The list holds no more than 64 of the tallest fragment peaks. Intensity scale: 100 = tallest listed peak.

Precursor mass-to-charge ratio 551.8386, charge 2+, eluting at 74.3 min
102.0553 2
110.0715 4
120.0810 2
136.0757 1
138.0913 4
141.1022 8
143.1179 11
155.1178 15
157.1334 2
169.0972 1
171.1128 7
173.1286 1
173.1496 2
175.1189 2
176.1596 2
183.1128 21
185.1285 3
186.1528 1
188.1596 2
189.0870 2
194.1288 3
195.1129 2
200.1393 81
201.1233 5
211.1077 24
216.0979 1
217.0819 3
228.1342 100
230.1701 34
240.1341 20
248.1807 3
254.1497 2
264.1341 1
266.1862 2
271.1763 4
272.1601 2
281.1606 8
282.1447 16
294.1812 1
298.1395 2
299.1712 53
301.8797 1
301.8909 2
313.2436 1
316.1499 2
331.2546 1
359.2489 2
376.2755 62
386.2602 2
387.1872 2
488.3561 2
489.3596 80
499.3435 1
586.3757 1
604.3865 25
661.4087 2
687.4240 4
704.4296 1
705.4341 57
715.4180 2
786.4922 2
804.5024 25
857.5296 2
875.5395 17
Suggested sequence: NLAVTDIK(+229.16) (very strong)
Chemical formula: C46[13C]4H88N11[15N]O15
Precursor mass error: +2.7 ppm
Share of listed intensity explained: 87%
Cleavages seen: 6 of 7
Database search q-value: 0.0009
From protein: Titin (Ttn, A2ASS6)
Labelled peaks:
102.0553 2 n/a
110.0715 4 n/a
120.0810 2 n/a
136.0757 1 n/a
138.0913 4 n/a
141.1022 8 n/a
143.1179 11 internal AV-28
155.1178 15 n/a
157.1334 2 internal LA-28
169.0972 1 n/a
171.1128 7 internal AV
173.1286 1 internal VT-28
173.1496 2 n/a
175.1189 2 n/a
176.1596 2 n/a
183.1128 21 internal VT-18
185.1285 3 internal LA
186.1528 1 n/a
188.1596 2 n/a
189.0870 2 internal TD-28
194.1288 3 n/a
195.1129 2 n/a
200.1393 81 a2
201.1233 5 internal VT
211.1077 24 b2-17
216.0979 1 n/a
217.0819 3 internal TD
228.1342 100 b2
230.1701 34 tag ion
240.1341 20 n/a
248.1807 3 n/a
254.1497 2 internal AVT-18
264.1341 1 n/a
266.1862 2 n/a
271.1763 4 a3
272.1601 2 internal AVT
281.1606 8 b3-18
282.1447 16 b3-17
294.1812 1 n/a
298.1395 2 internal VTD-18
299.1712 53 b3
301.8797 1 n/a
301.8909 2 n/a
313.2436 1 n/a
316.1499 2 internal VTD
331.2546 1 n/a
359.2489 2 y1-17
376.2755 62 y1
386.2602 2 n/a
387.1872 2 internal AVTD
488.3561 2 n/a
489.3596 80 y2
499.3435 1 n/a
586.3757 1 y3-18
604.3865 25 y3
661.4087 2 n/a
687.4240 4 y4-18
704.4296 1 n/a
705.4341 57 y4
715.4180 2 n/a
786.4922 2 y5-18
804.5024 25 y5
857.5296 2 y6-18
875.5395 17 y6

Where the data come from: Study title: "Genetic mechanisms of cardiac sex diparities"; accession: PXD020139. The sample derives from Mus musculus. Recorded for this sample: material: heart; mixed conditions: sexes and strains or genotypes in one TMT set; fraction: 3. enzyme=trypsin. The instrument was Q Exactive HF, and the fragmentation method was HCD.